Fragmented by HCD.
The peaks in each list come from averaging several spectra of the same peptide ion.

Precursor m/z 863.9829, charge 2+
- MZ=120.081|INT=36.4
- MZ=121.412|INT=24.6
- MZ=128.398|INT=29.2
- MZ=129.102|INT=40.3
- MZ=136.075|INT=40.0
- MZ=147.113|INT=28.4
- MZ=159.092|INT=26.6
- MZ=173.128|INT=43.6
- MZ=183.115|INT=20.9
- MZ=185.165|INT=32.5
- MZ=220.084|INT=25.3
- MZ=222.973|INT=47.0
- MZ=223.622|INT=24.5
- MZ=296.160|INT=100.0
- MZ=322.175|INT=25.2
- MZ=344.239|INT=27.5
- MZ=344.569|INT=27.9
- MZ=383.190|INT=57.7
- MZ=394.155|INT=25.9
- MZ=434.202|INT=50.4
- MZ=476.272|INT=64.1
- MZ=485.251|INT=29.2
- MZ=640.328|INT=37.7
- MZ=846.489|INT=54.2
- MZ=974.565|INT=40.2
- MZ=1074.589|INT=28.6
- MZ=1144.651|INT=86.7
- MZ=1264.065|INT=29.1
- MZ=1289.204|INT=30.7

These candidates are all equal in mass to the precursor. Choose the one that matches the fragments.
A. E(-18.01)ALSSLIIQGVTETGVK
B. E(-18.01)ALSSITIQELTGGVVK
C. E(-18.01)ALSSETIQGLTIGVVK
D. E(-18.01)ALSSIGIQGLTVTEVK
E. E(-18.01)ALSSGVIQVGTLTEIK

D, that is, E(-18.01)ALSSIGIQGLTVTEVK.

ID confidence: near certain, 99%
Fragment assignments: 147.113 is y1, 476.272 is y4, 846.489 is y8, 1144.651 is y11, 296.160 is b3, 383.190 is b4, 640.328 is b7, 129.102 is y1-H2O